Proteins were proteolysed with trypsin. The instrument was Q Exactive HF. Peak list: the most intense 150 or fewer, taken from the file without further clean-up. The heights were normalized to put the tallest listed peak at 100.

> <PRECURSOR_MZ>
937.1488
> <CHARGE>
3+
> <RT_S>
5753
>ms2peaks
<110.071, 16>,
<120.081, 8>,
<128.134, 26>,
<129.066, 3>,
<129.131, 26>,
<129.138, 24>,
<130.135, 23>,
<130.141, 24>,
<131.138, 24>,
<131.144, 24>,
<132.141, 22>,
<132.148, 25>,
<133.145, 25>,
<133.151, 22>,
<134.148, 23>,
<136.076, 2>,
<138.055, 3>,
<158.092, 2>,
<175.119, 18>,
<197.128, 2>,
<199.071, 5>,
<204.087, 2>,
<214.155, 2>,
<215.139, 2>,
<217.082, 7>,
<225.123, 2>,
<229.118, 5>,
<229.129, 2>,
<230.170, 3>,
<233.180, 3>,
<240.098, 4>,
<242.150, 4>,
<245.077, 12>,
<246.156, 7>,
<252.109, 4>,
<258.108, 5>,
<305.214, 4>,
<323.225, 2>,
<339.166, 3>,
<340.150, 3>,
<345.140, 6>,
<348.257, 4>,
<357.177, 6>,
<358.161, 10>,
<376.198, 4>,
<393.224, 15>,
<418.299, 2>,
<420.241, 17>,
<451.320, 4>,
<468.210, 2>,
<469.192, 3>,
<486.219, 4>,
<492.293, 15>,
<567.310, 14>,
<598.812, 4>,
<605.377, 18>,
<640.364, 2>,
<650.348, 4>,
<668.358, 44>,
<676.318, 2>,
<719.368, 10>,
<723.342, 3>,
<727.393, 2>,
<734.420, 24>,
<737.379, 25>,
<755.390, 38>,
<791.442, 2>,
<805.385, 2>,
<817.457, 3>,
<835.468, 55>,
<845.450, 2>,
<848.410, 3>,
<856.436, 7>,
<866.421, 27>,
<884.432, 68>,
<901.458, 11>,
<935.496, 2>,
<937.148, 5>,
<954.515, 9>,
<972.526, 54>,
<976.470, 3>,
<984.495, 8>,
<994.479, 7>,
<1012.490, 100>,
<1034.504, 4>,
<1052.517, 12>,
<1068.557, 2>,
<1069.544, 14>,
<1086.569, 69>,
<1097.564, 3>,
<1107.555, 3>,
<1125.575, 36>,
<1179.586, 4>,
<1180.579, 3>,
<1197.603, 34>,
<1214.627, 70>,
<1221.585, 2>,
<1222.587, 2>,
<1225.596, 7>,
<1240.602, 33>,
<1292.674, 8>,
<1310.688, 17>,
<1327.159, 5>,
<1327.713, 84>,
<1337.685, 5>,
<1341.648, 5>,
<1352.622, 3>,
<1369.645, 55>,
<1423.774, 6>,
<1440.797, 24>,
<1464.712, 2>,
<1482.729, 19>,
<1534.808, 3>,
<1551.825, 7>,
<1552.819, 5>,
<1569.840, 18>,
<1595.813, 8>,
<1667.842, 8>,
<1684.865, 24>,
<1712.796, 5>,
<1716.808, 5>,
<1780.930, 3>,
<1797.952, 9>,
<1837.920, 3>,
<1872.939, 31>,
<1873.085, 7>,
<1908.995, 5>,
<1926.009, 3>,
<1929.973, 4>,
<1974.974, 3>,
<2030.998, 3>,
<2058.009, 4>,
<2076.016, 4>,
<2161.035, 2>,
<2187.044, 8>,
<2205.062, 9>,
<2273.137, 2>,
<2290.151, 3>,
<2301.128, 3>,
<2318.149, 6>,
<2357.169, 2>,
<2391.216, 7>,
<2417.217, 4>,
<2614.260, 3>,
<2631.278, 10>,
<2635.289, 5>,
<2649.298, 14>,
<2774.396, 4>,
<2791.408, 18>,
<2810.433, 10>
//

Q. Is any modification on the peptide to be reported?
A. Yes. On the peptide: a TMTpro tag on the N-terminus.

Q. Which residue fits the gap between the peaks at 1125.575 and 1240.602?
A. The match is aspartate (D): gap 115.027, residue mass 115.027.

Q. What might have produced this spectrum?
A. (+304.21)-DFTSEQIDEILQNHTEIVFAR
Chance of being right: 99%
Runners-up: none in contention

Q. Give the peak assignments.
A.
- 1012.49: b6
- 1327.71: y11
- 1214.63: y10
- 1086.57: y9
- 884.43: b5
- 1369.65: b9
- 835.47: y7
- 972.53: y8
- 668.36: b3
- 755.39: b4
- 1125.58: b7
- 1197.60: y10-NH3
- 1240.60: b8
- 866.42: b5-H2O
- 128.13: reporter
- 129.13: reporter
- 737.38: b4-H2O
- 132.15: reporter
- 133.15: reporter
- 129.14: reporter
- 734.42: y6
- 130.14: reporter
- 131.14: reporter
- 1440.80: y12
- 131.14: reporter
- 1684.87: y14
- 134.15: reporter
- 130.14: reporter
- 133.15: reporter
- 132.14: reporter
- 1482.73: b10
- 605.38: y5
- 1569.84: y13
- 175.12: y1
- 1310.69: y11-NH3
- 420.24: b1
- 110.07: imm H
- 492.29: y4
- 393.22: y3
- 1069.54: y9-NH3
- 567.31: b2
- 245.08: DE internal
- 358.16: IDE internal
- 954.52: y8-H2O
- 2205.06: b16
- 1797.95: y15
- 1667.84: y14-NH3
- 1595.81: b11
- 984.50: a6
- 120.08: imm F
- 2187.04: b16-H2O
- 994.48: b6-H2O
- 1551.83: y13-H2O
- 217.08: SE internal
- 246.16: y2
- 856.44: a5
- 357.18: QID internal
- 345.14: SEQ internal
- 1423.77: y12-NH3
- 2318.15: b17
- 258.11: EQ internal
- 937.15: precursor³⁺
- 1341.65: a9
- 1909.00: y16-NH3
- 199.07: SE-H2O internal
- 229.12: ID internal
- 1552.82: y13-H2O M+1
- 240.10: EQ-H2O internal
- 650.35: b3-H2O
- 242.15: QI internal
- 2417.22: b18
- 252.11: NH internal
- 376.20: y3-NH3
- 2058.01: b15-H2O
- 486.22: EQID internal
- 598.81: y10-H2O²⁺
- 2076.02: b15
- 305.21: whole tag
- 1974.97: b14
- 1926.01: y16
- 340.15: IDE-H2O internal
- 1780.93: y15-NH3
- 1837.92: b13
- 817.46: y7-H2O
- 1352.62: b9-NH3
- 1107.56: b7-H2O
- 2301.13: b17-NH3
- 2290.15: a17
- 1222.59: b8-H2O
- 229.13: y2-NH3
- 158.09: y1-NH3
- 640.36: a3
- 727.39: a4
- 1464.71: b10-H2O
- 214.16: QI-CO internal
- 1068.56: y9-H2O

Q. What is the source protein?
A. Sodium/potassium-transporting ATPase subunit alpha-3 (Atp1a3, P06687), residues 662 to 682.

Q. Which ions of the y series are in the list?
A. y1, y2, y3, y4, y5, y6, y7, y8, y9, y10, y11, y12, y13, y14, y15 and y16.

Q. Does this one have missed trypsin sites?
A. Zero missed sites.